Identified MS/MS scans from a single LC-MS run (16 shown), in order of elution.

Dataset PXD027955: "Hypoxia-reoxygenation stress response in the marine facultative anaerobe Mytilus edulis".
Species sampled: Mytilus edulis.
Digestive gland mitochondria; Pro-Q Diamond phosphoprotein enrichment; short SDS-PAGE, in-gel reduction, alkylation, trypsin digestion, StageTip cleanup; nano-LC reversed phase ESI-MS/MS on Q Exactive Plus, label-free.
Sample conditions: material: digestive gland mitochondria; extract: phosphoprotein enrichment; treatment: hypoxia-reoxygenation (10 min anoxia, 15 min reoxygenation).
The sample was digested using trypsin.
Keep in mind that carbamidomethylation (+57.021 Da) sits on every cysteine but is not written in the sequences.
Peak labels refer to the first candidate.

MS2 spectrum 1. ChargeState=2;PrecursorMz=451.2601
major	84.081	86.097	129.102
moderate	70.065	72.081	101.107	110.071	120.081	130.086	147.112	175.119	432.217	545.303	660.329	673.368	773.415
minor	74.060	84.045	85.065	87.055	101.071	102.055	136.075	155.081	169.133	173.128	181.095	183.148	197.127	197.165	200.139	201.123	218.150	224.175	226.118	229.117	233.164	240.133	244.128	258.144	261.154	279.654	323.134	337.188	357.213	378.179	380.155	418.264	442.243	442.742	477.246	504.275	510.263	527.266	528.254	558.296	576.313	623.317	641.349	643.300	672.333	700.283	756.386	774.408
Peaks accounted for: 84.081 (imm. K-NH3), 86.097 (imm. L/I), 87.055 (imm. N), 101.107 (a(1)), 129.102 (y(1)-H2O), 130.086 (y(1)-NH3), 147.112 (y(1)), 224.175 (b(2)-H2O), 244.128 (y(2)-NH3), 261.154 (y(2)), 357.213 (b(3)), 432.217 (y(4)), 442.742 (precursor-NH3++), 545.303 (y(5)), 641.349 (b(6)), 643.300 (y(6)-NH3), 660.329 (y(6)), 756.386 (y(7)-NH3), 773.415 (y(7))
Possible peptides:
- KLDIGNNK	0.99

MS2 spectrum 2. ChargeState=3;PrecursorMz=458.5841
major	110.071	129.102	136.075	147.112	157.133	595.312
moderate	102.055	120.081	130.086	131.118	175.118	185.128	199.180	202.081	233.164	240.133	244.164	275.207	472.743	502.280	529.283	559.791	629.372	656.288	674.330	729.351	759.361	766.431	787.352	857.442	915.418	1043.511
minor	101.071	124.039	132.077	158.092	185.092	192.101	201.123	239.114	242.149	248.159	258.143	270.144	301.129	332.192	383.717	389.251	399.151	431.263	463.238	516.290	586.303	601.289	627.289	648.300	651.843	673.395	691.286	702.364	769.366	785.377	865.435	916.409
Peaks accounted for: 101.071 (imm. Q), 102.055 (imm. E), 129.102 (y(1)-H2O), 130.086 (y(1)-NH3), 147.112 (y(1)), 157.133 (a(2)), 185.128 (b(2)), 275.207 (y(2)), 502.280 (y(8)++), 559.791 (y(9)++), 586.303 (y(10)-H2O++), 595.312 (y(10)++), 785.377 (b(7))
Possible peptides:
- ALADERESVQKK	0.99

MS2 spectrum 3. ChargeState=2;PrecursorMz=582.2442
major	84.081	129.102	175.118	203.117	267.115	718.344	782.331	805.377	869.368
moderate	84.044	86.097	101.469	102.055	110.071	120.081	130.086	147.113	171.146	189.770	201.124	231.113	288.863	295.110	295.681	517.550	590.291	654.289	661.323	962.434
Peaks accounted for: 120.081 (imm. F), 175.118 (y(1)), 231.113 (b(2)-CH4SO), 267.115 (a(2)), 295.110 (b(2)), 590.291 (y(6)-CH4SO), 654.289 (y(6)), 661.323 (y(7)-CH4SO), 718.344 (y(8)-CH4SO), 782.331 (y(8)), 805.377 (y(9)-CH4SO), 869.368 (y(9))
Possible peptides:
- M[+15.9949]FSGASM[+15.9949]ASSR	0.90

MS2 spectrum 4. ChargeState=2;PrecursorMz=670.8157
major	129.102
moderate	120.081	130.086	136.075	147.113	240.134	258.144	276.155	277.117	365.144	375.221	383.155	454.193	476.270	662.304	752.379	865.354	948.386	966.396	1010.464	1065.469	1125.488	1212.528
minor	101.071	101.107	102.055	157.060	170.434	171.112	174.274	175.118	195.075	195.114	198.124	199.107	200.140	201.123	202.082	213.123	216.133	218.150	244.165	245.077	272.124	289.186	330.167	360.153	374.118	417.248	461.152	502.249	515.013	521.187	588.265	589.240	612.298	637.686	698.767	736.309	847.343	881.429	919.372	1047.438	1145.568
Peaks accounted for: 101.107 (a(1)), 102.055 (imm. E), 120.081 (imm. F), 129.102 (y(1)-H2O), 130.086 (y(1)-NH3), 147.113 (y(1)), 198.124 (b(2)-H2O), 199.107 (b(2)-NH3), 201.123 (TV internal), 216.133 (b(2)), 245.077 (DE internal), 258.144 (y(2)-H2O), 276.155 (y(2)), 277.117 (EF internal), 330.167 (ETV internal), 360.153 (b(6)-NH3++), 374.118 (DEE internal), 375.221 (y(3)), 461.152 (SDEE internal), 476.270 (y(4)), 521.187 (DEEF internal), 589.240 (b(5)), 662.304 (precursor-NH3++), 736.309 (b(6)), 752.379 (y(6)), 847.343 (b(7)-H2O), 865.354 (b(7)), 881.429 (y(7)), 948.386 (b(8)-H2O), 966.396 (b(8)), 1010.464 (y(8)), 1065.469 (b(9)), 1125.488 (y(9)), 1212.528 (y(10))
Possible peptides:
- KSDEEFETVEK	0.99

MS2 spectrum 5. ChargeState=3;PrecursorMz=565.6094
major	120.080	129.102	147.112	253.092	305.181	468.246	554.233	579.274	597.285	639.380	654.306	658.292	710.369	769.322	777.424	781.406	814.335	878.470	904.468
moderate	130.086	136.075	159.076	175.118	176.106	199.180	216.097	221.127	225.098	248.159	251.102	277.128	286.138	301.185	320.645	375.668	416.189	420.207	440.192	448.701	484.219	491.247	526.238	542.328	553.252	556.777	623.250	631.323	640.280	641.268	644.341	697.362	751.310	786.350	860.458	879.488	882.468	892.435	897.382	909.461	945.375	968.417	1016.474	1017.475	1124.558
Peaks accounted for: 120.080 (imm. F), 129.102 (y(1)-H2O), 130.086 (y(1)-NH3), 136.075 (imm. Y), 147.112 (y(1)), 159.076 (GT internal), 216.097 (SQ internal), 225.098 (HS internal), 248.159 (y(2)), 277.128 (b(5)-H2O++), 305.181 (y(3)), 320.645 (b(6)-H2O++), 416.189 (b(4)-H2O), 448.701 (b(8)-H2O++), 468.246 (y(4)), 484.219 (b(9)-H2O++), 553.252 (b(5)-H2O), 554.233 (b(5)-NH3), 579.274 (y(5)-H2O), 597.285 (y(5)), 640.280 (b(6)-H2O), 641.268 (b(6)-NH3), 658.292 (b(6)), 710.369 (y(6)), 769.322 (b(7)-NH3), 781.406 (y(7)), 786.350 (b(7)), 892.435 (y(8)-NH3), 897.382 (b(8)-NH3), 909.461 (y(8)), 968.417 (b(9)-NH3), 1124.558 (y(10))
Possible peptides:
- QGTFHSQQAIEYGTK	0.99

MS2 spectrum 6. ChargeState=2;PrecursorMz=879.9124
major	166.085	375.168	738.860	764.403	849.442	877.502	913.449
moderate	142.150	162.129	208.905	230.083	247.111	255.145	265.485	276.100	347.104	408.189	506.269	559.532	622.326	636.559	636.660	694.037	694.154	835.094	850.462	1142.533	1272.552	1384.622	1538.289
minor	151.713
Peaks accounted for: 247.111 (b(2)), 375.168 (b(3)), 408.189 (y(3)), 506.269 (PGHTI internal), 622.326 (y(5)), 913.449 (y(8)), 1142.533 (y(11))
Possible peptides:
- VM[+15.9949]QLEGGDPGHTIM[+15.9949]NK	0.90

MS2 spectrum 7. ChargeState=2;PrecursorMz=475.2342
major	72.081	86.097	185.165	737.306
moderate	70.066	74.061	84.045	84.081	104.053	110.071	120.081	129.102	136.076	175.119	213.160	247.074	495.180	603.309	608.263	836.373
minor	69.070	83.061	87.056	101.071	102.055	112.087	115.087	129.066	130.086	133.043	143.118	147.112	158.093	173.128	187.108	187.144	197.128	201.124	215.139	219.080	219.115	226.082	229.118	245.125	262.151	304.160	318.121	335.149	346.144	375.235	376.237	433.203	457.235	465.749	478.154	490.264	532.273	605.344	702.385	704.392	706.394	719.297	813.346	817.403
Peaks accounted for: 72.081 (imm. V), 84.045 (imm. E-H2O), 86.097 (imm. L/I), 102.055 (imm. E), 112.087 (imm. R-NH3), 133.043 (imm. C(cam)), 158.093 (y(1)-NH3), 175.119 (y(1)), 185.165 (a(2)), 201.124 (VE-CO internal), 213.160 (b(2)), 229.118 (VE internal), 318.121 (y(2)-NH3), 335.149 (y(2)), 478.154 (y(3)-NH3), 495.180 (y(3)), 608.263 (y(4)), 719.297 (y(5)-H2O), 737.306 (y(5)), 836.373 (y(6))
Possible peptides:
- IVELCCR	0.99

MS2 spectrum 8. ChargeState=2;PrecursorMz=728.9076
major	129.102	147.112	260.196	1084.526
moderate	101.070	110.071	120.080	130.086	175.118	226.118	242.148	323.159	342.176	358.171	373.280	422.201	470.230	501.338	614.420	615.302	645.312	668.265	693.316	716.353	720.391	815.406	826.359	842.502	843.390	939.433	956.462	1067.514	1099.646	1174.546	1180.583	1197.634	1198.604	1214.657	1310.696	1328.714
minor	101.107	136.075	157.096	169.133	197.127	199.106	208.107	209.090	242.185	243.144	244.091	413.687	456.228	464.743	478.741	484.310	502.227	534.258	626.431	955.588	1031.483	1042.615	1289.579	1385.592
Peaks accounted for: 101.070 (imm. Q), 101.107 (a(1)), 129.102 (y(1)-H2O), 130.086 (y(1)-NH3), 147.112 (y(1)), 226.118 (b(2)-NH3), 242.148 (IQ internal), 242.185 (y(2)-H2O), 243.144 (b(2)), 260.196 (y(2)), 342.176 (LNN internal), 358.171 (b(3)), 373.280 (y(3)), 413.687 (b(8)-NH3++), 422.201 (b(8)++), 470.230 (b(9)-NH3++), 478.741 (b(9)++), 484.310 (y(4)-NH3), 501.338 (y(4)), 502.227 (b(5)), 534.258 (b(10)-NH3++), 614.420 (y(5)), 615.302 (b(6)), 720.391 (precursor-NH3++), 826.359 (b(8)-NH3), 842.502 (y(7)), 843.390 (b(8)), 955.588 (y(8)), 956.462 (b(9)), 1042.615 (y(9)), 1067.514 (b(10)-NH3), 1084.526 (b(10)), 1099.646 (y(10)), 1180.583 (b(11)-NH3), 1197.634 (b(11)), 1214.657 (y(11)), 1310.696 (b(12)), 1328.714 (y(12))
Possible peptides:
- KNDGSLNNIQIIK	0.99

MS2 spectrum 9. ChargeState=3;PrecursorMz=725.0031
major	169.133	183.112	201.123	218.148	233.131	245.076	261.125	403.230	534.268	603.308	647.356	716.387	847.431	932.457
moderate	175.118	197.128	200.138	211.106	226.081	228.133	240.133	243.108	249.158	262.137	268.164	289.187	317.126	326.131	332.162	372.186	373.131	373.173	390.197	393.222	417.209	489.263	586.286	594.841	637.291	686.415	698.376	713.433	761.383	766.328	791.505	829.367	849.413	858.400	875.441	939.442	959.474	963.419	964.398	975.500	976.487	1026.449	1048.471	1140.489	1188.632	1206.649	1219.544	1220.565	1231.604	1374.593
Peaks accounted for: 197.128 (b(2)-CH4SO), 200.138 (y(2)-H2O), 201.123 (y(2)-NH3), 218.148 (y(2)), 228.133 (NL internal), 233.131 (a(2)), 245.076 (ED internal), 261.125 (b(2)), 268.164 (b(3)-CH4SO), 289.187 (y(3)), 317.126 (MNA internal), 332.162 (b(3)), 393.222 (AALH internal), 403.230 (y(4)), 534.268 (y(5)), 647.356 (y(6)), 761.383 (y(7)), 829.367 (y(15)++), 858.400 (y(8)-NH3), 875.441 (y(8)), 932.457 (y(9)), 1026.449 (b(9)), 1140.489 (b(10)), 1374.593 (y(13)-NH3)
Possible peptides:
- M[+15.9949]LAALHEDENTGNNLMNAAK	0.99

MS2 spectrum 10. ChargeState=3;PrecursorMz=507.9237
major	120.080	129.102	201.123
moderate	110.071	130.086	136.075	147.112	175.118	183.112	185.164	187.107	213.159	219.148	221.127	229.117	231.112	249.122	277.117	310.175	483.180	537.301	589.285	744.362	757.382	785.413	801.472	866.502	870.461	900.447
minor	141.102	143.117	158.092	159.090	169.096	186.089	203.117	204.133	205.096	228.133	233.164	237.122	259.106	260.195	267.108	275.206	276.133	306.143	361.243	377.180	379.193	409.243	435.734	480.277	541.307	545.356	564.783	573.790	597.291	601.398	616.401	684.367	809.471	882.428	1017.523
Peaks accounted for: 110.071 (imm. H), 120.080 (imm. F), 129.102 (y(1)-H2O), 130.086 (y(1)-NH3), 147.112 (y(1)), 249.122 (a(2)), 259.106 (b(2)-H2O), 275.206 (y(2)), 277.117 (b(2)), 379.193 (y(6)++), 435.734 (y(7)++), 483.180 (SEHE internal), 541.307 (y(4)), 564.783 (y(9)-H2O++), 573.790 (y(9)++), 757.382 (y(6)), 870.461 (y(7)), 1017.523 (y(8))
Possible peptides:
- EFVEFISEHEKK	0.99

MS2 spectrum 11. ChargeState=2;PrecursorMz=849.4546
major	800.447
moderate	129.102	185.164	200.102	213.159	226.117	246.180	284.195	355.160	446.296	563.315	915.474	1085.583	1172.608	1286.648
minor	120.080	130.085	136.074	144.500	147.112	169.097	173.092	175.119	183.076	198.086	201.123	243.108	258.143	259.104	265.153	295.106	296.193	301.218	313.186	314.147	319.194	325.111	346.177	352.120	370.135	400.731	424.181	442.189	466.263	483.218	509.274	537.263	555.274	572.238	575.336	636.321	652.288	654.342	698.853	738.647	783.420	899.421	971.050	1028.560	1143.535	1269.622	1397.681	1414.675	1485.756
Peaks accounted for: 129.102 (y(1)-H2O), 130.085 (y(1)-NH3), 147.112 (y(1)), 185.164 (a(2)), 200.102 (AQ internal), 201.123 (SI internal), 213.159 (b(2)), 226.117 (PQ internal), 243.108 (QN internal), 246.180 (y(2)), 258.143 (SGL internal), 259.104 (NSG internal), 284.195 (b(3)), 313.186 (LAQ internal), 314.147 (AQN internal), 355.160 (PQE internal), 442.189 (PQES internal), 446.296 (y(4)), 509.274 (b(5)-NH3), 555.274 (PQESI internal), 575.336 (y(5)), 654.342 (PQESIV internal), 698.853 (y(13)-H2O++), 800.447 (y(7)), 915.474 (y(8)), 1028.560 (y(9)), 1085.583 (y(10)), 1172.608 (y(11)), 1269.622 (y(12)-NH3), 1286.648 (y(12)), 1397.681 (y(13)-NH3), 1485.756 (y(14))
Possible peptides:
- VLAQNSGLDPQESIVK	0.99

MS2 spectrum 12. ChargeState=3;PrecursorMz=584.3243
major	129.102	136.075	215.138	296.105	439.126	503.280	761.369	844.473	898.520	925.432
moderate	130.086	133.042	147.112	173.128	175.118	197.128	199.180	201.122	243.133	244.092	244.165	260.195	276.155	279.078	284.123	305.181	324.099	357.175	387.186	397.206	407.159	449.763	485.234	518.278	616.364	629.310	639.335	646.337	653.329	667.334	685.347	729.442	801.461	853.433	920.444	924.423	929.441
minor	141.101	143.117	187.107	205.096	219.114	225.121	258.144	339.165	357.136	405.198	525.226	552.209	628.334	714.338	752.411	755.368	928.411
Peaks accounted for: 129.102 (y(1)-H2O), 130.086 (y(1)-NH3), 147.112 (y(1)), 173.128 (a(2)), 201.122 (b(2)), 260.195 (y(2)), 449.763 (y(8)++), 667.334 (b(7)-H2O), 685.347 (b(7)), 801.461 (y(7)), 853.433 (b(9)), 898.520 (y(8))
Possible peptides:
- VTKPDGSPAPGELIEIK	0.90

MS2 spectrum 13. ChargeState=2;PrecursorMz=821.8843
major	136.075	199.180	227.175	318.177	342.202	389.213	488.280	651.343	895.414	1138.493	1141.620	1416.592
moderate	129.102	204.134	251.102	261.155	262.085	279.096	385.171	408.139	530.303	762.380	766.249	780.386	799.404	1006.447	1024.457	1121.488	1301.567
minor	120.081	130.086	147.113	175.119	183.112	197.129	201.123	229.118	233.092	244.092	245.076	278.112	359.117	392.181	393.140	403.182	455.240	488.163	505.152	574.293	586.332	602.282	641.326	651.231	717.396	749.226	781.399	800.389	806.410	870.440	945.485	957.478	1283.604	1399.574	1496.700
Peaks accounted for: 129.102 (y(1)-H2O), 130.086 (y(1)-NH3), 136.075 (imm. Y), 147.113 (y(1)), 199.180 (a(2)), 201.123 (LD-CO internal), 204.134 (y(2)), 227.175 (b(2)), 229.118 (LD internal), 244.092 (NE internal), 245.076 (ED internal), 251.102 (DY-CO internal), 261.155 (y(3)), 278.112 (YN internal), 279.096 (DY internal), 318.177 (y(4)), 342.202 (b(3)), 359.117 (NED internal), 389.213 (y(5)), 392.181 (LDY internal), 393.140 (DYN internal), 408.139 (DEY internal), 488.163 (NEDE internal), 488.280 (y(6)), 602.282 (b(5)-NH3), 651.343 (y(7)), 762.380 (y(8)-H2O), 780.386 (y(8)), 895.414 (y(9)), 1006.447 (y(10)-H2O), 1024.457 (y(10)), 1138.493 (y(11)), 1301.567 (y(12)), 1399.574 (y(13)-NH3), 1416.592 (y(13))
Possible peptides:
- LLDYNEDEYVAGGGK	0.99

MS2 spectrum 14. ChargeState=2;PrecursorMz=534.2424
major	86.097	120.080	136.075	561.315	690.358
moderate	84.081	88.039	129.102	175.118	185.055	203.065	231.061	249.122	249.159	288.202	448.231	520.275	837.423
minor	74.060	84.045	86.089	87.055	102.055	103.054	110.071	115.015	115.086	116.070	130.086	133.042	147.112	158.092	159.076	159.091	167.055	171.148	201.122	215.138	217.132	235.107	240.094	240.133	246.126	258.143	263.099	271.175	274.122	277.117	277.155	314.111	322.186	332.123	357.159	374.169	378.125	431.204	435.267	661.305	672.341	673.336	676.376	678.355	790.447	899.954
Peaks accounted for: 84.045 (imm. E-H2O), 86.097 (imm. L/I), 88.039 (a(1)), 102.055 (imm. E), 120.080 (imm. F), 133.042 (imm. C(cam)), 158.092 (y(1)-NH3), 175.118 (y(1)), 203.065 (a(2)), 231.061 (b(2)), 235.107 (DF-CO internal), 246.126 (LC-CO internal), 249.122 (FE-CO internal), 263.099 (DF internal), 271.175 (y(2)-NH3), 274.122 (LC internal), 277.117 (FE internal), 288.202 (y(2)), 378.125 (b(3)), 431.204 (y(3)-NH3), 448.231 (y(3)), 561.315 (y(4)), 672.341 (y(5)-H2O), 673.336 (y(5)-NH3), 690.358 (y(5)), 837.423 (y(6))
Possible peptides:
- DDFELCLR	0.99

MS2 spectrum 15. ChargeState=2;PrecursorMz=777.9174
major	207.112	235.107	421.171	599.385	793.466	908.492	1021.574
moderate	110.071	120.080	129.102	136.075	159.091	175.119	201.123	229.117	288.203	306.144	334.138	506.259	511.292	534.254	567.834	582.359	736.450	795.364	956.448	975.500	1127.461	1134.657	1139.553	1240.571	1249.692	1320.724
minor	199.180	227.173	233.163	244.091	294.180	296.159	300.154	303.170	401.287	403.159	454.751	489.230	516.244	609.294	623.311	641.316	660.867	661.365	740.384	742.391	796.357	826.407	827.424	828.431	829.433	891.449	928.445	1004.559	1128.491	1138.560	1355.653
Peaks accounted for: 110.071 (imm. H), 120.080 (imm. F), 175.119 (y(1)), 199.180 (LL-CO internal), 201.123 (DL-CO internal), 207.112 (a(2)), 227.173 (LL internal), 229.117 (DL internal), 235.107 (b(2)), 288.203 (y(2)), 300.154 (ADL internal), 306.144 (b(3)), 334.138 (FAD internal), 401.287 (y(3)), 403.159 (b(4)-H2O), 421.171 (b(4)), 454.751 (y(8)++), 506.259 (a(5)), 511.292 (y(9)++), 516.244 (b(5)-H2O), 534.254 (b(5)), 567.834 (y(10)++), 582.359 (y(5)-NH3), 599.385 (y(5)), 660.867 (y(12)++), 661.365 (y(12)++ iso1), 736.450 (y(6)), 793.466 (y(7)), 908.492 (y(8)), 928.445 (a(9)), 956.448 (b(9)), 1004.559 (y(9)-NH3), 1021.574 (y(9)), 1134.657 (y(10)), 1249.692 (y(11)), 1320.724 (y(12))
Possible peptides:
- SFADLLDGHPTLLR	0.99

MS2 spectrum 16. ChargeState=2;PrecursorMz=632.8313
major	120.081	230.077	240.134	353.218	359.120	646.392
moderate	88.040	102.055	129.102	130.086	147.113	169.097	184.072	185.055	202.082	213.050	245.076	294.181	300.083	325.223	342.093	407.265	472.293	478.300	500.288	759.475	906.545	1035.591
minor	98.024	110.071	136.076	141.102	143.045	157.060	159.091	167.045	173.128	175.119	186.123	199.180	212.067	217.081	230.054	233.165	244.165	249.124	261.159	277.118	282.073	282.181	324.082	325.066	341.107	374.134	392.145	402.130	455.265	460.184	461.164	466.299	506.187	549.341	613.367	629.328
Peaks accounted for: 88.040 (imm. D), 102.055 (imm. E), 120.081 (imm. F), 129.102 (y(1)-H2O), 130.086 (y(1)-NH3), 141.102 (PA-CO internal), 147.113 (y(1)), 169.097 (PA internal), 202.082 (a(2)), 212.067 (b(2)-H2O), 213.050 (b(2)-NH3), 217.081 (DE-CO internal), 230.077 (b(2)), 233.165 (FL-CO internal), 240.134 (PAA internal), 245.076 (DE internal), 249.124 (EF-CO internal), 261.159 (FL internal), 277.118 (EF internal), 282.181 (LPA internal), 294.181 (y(2)), 341.107 (b(3)-H2O), 342.093 (b(3)-NH3), 353.218 (LPAA internal), 359.120 (b(3)), 374.134 (DEF-H2O internal), 392.145 (DEF internal), 407.265 (y(3)), 478.300 (y(4)), 500.288 (PAALF internal), 506.187 (b(4)), 549.341 (y(5)), 646.392 (y(6)), 759.475 (y(7)), 906.545 (y(8)), 1035.591 (y(9))
Possible peptides:
- NDEFLPAALFK	0.99